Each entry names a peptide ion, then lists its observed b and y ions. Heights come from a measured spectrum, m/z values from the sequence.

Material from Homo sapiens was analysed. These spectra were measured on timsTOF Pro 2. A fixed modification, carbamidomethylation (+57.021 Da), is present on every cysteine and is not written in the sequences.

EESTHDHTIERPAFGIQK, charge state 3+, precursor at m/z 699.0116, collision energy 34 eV
447.172 : 208 = b4
458.772 : 584 = y8(2+)
469.186 : 689 = b8(2+)
523.293 : 464 = y9(2+)
579.835 : 468 = y10(2+)
584.231 : 679 = b5
630.359 : 489 = y11(2+)
698.888 : 616 = y12(2+)
699.258 : 577 = b6
756.402 : 429 = y13(2+)
824.931 : 510 = y14(2+)
825.879 : 633 = b14(2+)
836.317 : 433 = b7
854.390 : 999 = b15(2+)
875.455 : 422 = y15(2+)
910.932 : 454 = b16(2+)
918.971 : 651 = y16(2+)
974.961 : 408 = b17(2+)

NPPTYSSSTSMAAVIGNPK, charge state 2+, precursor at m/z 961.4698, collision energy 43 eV
415.230 : 913 = y4
528.314 : 999 = y5
627.382 : 674 = y6
660.299 : 784 = b6
698.420 : 613 = y7
769.457 : 552 = y8
900.497 : 607 = y9
987.529 : 515 = y10
1088.577 : 582 = y11
1224.520 : 539 = b12
1349.673 : 215 = y14
1512.736 : 208 = y15

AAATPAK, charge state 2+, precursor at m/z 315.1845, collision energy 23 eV
218.150 : 775 = y2
315.203 : 631 = y3
416.250 : 999 = y4
487.287 : 572 = y5
558.325 : 696 = y6

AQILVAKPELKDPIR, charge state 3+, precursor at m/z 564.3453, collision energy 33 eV
313.187 : 600 = b3
314.692 : 778 = y5(2+)
385.256 : 620 = y3
426.271 : 431 = b4
484.282 : 999 = y8(2+)
500.283 : 584 = y4
525.340 : 721 = b5
583.848 : 826 = y10(2+)
628.378 : 519 = y5
633.382 : 693 = y11(2+)
689.924 : 552 = y12(2+)
741.462 : 129 = y6
746.466 : 560 = y13(2+)
810.496 : 769 = y14(2+)
870.504 : 318 = y7
967.557 : 774 = y8
1095.652 : 556 = y9

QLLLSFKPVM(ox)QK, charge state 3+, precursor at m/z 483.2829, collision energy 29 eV
275.171 : 334 = y2
309.668 : 404 = y5(2+)
373.715 : 446 = y6(2+)
415.760 : 285 = b7(2+)
422.207 : 176 = y3
490.765 : 493 = y8(2+)
521.275 : 74 = y4
547.307 : 406 = y9(2+)
555.350 : 519 = b5
603.849 : 174 = y10(2+)
618.328 : 999 = y5
651.368 : 357 = b11(2+)
660.391 : 22 = y11(2+)
746.423 : 627 = y6
893.491 : 290 = y7
980.523 : 399 = y8

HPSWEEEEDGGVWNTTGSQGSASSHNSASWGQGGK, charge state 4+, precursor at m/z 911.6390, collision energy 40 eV
261.156 : 999 = y3
446.236 : 549 = y5
508.230 : 555 = b4
627.239 : 782 = b11(2+)
759.340 : 938 = y16(2+)
769.813 : 894 = b13(2+)
790.384 : 866 = y8
823.369 : 838 = y17(2+)
877.358 : 361 = b15(2+)
895.396 : 738 = y19(2+)
945.920 : 316 = y20(2+)
996.444 : 921 = y21(2+)
1053.465 : 427 = y22(2+)
1146.505 : 566 = y23(2+)
1253.471 : 322 = b11
1352.539 : 239 = b12

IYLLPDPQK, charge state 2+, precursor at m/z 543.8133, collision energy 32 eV
277.155 : 370 = b2
372.224 : 435 = y3
390.239 : 709 = b3
584.304 : 591 = y5
697.388 : 393 = y6
810.472 : 999 = y7
812.455 : 496 = b7
973.535 : 187 = y8